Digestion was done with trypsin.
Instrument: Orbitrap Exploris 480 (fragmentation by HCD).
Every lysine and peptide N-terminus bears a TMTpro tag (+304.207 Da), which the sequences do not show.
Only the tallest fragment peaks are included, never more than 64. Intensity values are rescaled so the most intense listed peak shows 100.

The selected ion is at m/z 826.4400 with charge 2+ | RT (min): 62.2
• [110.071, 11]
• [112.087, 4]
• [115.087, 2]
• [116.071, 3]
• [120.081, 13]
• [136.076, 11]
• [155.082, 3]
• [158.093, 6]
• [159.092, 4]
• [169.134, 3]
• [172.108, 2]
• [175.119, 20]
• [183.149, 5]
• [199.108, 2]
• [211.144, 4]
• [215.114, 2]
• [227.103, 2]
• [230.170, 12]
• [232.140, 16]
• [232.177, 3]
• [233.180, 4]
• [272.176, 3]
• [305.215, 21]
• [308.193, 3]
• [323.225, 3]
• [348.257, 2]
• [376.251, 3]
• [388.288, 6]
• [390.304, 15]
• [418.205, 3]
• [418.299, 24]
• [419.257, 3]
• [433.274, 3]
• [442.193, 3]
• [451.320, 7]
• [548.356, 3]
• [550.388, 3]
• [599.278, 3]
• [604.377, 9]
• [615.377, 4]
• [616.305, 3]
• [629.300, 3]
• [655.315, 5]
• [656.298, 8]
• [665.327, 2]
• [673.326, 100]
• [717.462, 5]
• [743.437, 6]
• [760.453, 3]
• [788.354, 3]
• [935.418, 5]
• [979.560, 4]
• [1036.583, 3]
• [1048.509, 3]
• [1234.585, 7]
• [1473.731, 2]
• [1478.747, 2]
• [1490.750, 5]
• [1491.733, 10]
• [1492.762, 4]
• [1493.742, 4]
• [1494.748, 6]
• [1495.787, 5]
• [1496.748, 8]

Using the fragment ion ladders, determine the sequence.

For the precursor at m/z 826.4400 in charge state 2+, the neutral mass is 1650.865 Da.

y series, C-terminal end first, starting from the mass of water plus a proton (19.018):
y1 175.119: +156.101 = R
y2 232.140: +57.021 = G
y? 418.205: +186.065 = possibly W, or A + D, or E + G (order not shown)
y? 616.305: +198.100 = possibly P + T (order not shown)
y? 673.326: +57.021 = G
y? 788.354: +115.028 = D
y? 935.418: +147.064 = F
y? 1048.509: +113.091 = L/I
y? 1234.585: +186.076 = W
End of the y ladder to MH+: 417.29 = L/I with the terminal +304.21

b series, N-terminal end first, starting from the mass of a proton (1.007):
b1 418.299: +417.292 = L/I with the terminal +304.21
b2 604.377: +186.078 = W
b3 717.462: +113.085 = L/I
b5 979.560: +262.098 = possibly D + F, or M + M (order not shown)
b6 1036.583: +57.023 = G

From these steps alone: LWLFDG[gap 198.100][gap 186.065]GR. L is written for L/I.

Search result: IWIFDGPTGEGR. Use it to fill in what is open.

198.100 = PT (calculated 198.100)
186.065 = GE (calculated 186.064)
Whole peptide: calculated 1650.869 Da, measured 1650.865.

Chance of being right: 99%
Identified fragments: 112.087 (imm R-NH3); 120.081 (imm F); 155.082 (int GP); 158.093 (y1-NH3); 159.092 (imm W); 175.119 (y1); 199.108 (int PT); 215.114 (y2-NH3); 232.140 (y2); 305.215 (intact tag); 390.304 (a1); 418.205 (y4); 418.299 (b1); 442.193 (int PTGEG); 599.278 (y6-NH3); 604.377 (b2); 616.305 (y6); 655.315 (y7-H2O); 656.298 (y7-NH3); 673.326 (y7); 717.462 (b3); 788.354 (y8); 935.418 (y9); 979.560 (b5); 1036.583 (b6); 1048.509 (y10); 1234.585 (y11)